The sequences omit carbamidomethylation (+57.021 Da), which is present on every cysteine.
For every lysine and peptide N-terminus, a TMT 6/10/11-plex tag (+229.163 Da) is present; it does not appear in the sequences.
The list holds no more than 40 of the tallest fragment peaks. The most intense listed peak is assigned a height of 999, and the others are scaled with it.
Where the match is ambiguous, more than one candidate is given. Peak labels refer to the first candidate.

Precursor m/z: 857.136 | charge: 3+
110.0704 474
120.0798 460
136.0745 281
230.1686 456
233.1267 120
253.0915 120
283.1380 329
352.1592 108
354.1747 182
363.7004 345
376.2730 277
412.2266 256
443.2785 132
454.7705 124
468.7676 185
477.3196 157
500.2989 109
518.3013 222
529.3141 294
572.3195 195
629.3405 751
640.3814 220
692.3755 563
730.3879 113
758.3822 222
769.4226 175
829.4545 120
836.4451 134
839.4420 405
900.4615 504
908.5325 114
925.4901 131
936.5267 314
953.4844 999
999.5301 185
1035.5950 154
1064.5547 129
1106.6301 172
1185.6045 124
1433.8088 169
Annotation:
376.2730,y1
477.3196,y2
640.3814,y3
769.4226,y4
900.4615,y5
999.5301,y6
443.2785,b3
572.3195,b4
629.3405,b5
936.5267,b8
1035.5950,b9
1106.6301,b10
1433.8088,b13
908.5325,a8
352.1592,int(VDH)
110.0704,Imm-H
136.0745,Imm-Y
230.1686,tag ion
Putative IDs:
* AAAEGPPIVALVDHVMEYTK: 0.99
Formula: C111[13C]8H191N25[15N]2O33S | Calculated mass: 2568.4027 Da | Explained intensity: 46% | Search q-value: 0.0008 | Precursor neutral mass: 2568.386 Da | Specificity: one end was not made by the enzyme | Order not fixed by the main ion series: A1-A3, P6-I8, L11-D13

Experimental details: Cleavage enzyme: trypsin. Which fragmentation method? HCD.